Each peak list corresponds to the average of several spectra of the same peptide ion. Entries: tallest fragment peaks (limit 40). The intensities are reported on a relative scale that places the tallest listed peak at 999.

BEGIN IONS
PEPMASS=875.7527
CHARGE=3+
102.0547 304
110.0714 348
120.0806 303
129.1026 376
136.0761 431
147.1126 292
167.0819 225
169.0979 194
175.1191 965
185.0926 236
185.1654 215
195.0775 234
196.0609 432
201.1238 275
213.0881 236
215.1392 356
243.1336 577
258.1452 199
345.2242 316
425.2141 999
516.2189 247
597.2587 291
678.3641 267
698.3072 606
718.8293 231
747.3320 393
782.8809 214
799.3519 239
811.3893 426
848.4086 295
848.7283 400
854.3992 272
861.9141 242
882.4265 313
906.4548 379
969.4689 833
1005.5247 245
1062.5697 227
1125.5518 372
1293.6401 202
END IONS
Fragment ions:
175.1191 → y(1)
345.2242 → y(3)
678.3641 → y(6)
906.4548 → y(8)
1005.5247 → y(9)
1062.5697 → y(10)
1293.6401 → y(12)
799.3519 → b(8)
969.4689 → y(18)-18(2+)
516.2189 → b(10)-18(2+)
258.1452 → internal SLG
102.0547 → imm(E)
110.0714 → imm(H)
120.0806 → imm(F)
136.0761 → imm(Y)
Sequences that fit:
  M[+15.9949]AGHSLGEYSALVC[+57.0215]AGVIDFADAVR - strong
Calculated mass: 2624.2363 Da
Share of listed intensity explained: 39%
Cleavages seen: 8 of 24
Source protein: Malonyl CoA-acyl carrier protein transacylase (fabD, P0AAI9)
Location: 88-112
Species: Escherichia coli
Residues whose order the peaks leave open: M1-E8, Y9-V13, C14-A15, I18-D19, F20-D22, A23-V24

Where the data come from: In terms of species, the sample is from Escherichia coli. Dissociation method: HCD.